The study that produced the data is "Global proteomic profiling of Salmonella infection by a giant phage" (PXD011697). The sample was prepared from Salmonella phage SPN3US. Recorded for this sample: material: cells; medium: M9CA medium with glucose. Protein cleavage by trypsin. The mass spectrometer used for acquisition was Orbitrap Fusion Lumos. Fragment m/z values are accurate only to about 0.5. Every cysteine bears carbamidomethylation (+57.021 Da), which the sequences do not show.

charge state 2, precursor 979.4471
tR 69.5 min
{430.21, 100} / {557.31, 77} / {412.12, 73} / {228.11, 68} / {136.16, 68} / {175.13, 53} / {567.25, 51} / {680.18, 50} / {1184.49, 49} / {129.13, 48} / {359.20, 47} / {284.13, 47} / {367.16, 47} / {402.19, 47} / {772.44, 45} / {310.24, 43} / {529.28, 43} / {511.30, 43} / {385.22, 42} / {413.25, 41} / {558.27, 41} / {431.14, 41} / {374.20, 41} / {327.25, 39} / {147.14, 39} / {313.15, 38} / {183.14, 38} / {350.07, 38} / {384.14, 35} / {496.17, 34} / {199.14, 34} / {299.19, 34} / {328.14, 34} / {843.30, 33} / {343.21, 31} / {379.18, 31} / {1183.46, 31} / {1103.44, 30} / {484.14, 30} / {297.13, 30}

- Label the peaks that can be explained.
  147.14 y1 +K, 310.24 y2 +M[Dioxidation], 367.16 y3 +G, 496.17 y4 +E, 567.25 y5 +A, 1183.46 y11, 359.20 b4, 430.21 b5 +A, 529.28 b6 +V, 129.13 y1-H2O, 284.13 b3-H2O, 511.30 b6-H2O, 175.13 a2, 402.19 a5, 136.16 imm Y

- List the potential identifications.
  1) DSVGAVVM[Oxidation]GPYADLAEGM[Dioxidation]K (85%)

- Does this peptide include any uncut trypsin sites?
  Zero.

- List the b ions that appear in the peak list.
  b4, b5 and b6.